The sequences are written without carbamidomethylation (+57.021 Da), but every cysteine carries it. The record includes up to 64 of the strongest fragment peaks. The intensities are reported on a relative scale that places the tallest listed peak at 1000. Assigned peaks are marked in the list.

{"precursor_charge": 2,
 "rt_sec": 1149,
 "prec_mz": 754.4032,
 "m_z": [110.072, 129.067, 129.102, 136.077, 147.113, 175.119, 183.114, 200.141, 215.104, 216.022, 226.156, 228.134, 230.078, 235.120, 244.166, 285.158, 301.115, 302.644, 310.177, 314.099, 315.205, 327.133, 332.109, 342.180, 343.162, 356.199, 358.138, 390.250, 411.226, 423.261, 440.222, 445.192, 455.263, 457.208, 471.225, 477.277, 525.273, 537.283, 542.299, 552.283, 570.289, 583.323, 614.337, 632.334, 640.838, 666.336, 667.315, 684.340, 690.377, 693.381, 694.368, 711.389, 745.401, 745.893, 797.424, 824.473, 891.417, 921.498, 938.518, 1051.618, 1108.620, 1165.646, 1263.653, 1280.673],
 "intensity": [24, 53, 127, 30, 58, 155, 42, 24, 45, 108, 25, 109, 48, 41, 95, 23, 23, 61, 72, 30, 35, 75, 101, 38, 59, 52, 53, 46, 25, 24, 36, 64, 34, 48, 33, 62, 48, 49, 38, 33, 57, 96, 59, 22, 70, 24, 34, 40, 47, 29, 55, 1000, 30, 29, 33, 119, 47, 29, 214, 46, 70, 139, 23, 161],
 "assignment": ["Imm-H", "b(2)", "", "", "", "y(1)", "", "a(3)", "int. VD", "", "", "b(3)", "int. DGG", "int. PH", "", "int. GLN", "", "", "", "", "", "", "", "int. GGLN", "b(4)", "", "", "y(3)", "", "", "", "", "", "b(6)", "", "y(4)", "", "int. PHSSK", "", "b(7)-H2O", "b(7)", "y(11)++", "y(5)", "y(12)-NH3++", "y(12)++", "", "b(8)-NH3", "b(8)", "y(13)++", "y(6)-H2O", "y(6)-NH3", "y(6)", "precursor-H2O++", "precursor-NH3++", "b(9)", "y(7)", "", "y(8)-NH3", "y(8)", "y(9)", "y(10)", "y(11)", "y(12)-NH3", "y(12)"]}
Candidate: GAVDGGLNIPHSSKR 0.99
PTMs: none
Chemical formula: C63H106N22O21
Precursor mass error: +1.0 ppm
Cleavages seen: 12 of 14
Species: Echinococcus multilocularis
Observed mass: 1506.792 Da
Residues the ladder does not order: G1-A2, S13-K14

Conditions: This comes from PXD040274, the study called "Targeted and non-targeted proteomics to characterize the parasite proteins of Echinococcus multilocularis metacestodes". The sample material stems from Echinococcus multilocularis. Experimental condition: material: metacestode vesicle tissue; method: nanoLC C18, Q Exactive, data-dependent label-free. Protease: trypsin. Fragment ions were generated by HCD.